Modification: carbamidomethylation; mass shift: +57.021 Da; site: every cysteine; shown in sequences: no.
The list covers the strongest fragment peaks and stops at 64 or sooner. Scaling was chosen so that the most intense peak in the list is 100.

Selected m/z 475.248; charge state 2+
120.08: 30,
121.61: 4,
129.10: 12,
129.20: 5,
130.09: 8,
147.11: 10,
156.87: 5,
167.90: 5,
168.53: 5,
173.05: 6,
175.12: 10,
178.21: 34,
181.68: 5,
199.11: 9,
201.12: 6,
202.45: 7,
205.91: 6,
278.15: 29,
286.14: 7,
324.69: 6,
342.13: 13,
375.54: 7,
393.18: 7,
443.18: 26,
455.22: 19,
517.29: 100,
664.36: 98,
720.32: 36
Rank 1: GDLFGWVR, strong, 90%
PTMs: none; Molecular formula: C45H64N12O11; Matched intensity: 49%; Bonds covered: 4 of 7; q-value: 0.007; Protein's organism: Trichoplusia ni; Order not fixed by the main ion series: G1-D2, G5-V7
Fragment matches:
* 175.12 = y(1) +R
* 517.29 = y(4) +GWV
* 664.36 = y(5) +F
* 173.05 = b(2) +GD
* 286.14 = b(3) +L
* 120.08 = imm(F)

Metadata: Species listed for the study: Spodoptera frugiperda and Trichoplusia ni. The protease used was trypsin. Fragment peaks have been charge-reduced to 1+ wherever their charge could be determined.